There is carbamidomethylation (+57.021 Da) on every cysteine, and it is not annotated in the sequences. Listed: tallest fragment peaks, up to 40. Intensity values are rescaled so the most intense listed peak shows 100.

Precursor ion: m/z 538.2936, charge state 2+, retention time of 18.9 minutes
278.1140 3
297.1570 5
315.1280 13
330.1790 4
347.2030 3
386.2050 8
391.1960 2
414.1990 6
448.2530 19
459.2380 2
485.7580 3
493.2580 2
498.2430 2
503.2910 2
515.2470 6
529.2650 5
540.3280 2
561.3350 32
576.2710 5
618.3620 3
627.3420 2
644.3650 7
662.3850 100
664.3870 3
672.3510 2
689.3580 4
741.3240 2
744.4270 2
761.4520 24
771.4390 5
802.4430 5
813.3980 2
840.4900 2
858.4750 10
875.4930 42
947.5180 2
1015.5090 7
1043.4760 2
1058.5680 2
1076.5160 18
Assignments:
| m/z | ion |
|---|---|
| 347.2030 | y3 +TAR |
| 448.2530 | y4 +T |
| 561.3350 | y5 +L |
| 662.3850 | y6 +T |
| 761.4520 | y7 +V |
| 875.4930 | y8 +N |
| 315.1280 | b3 +AEN |
| 414.1990 | b4 +V |
| 515.2470 | b5 +T |
| 330.1790 | y3-NH3 |
| 644.3650 | y6-H2O |
| 744.4270 | y7-NH3 |
| 858.4750 | y8-NH3 |
| 813.3980 | b8-NH3 |
| 386.2050 | a4 |
Rank 1: AENVTLTTAR [high]
Mods: none | Theoretical neutral mass: 1074.5669 Da | Bond coverage: 6 of 9 | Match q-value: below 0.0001 | Taxon: Flavobacterium johnsoniae | Measured neutral mass: 1074.573 Da

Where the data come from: The sample originates from Flavobacterium johnsoniae. The peptides come from proteins digested with trypsin. Instrument | timsTOF Pro.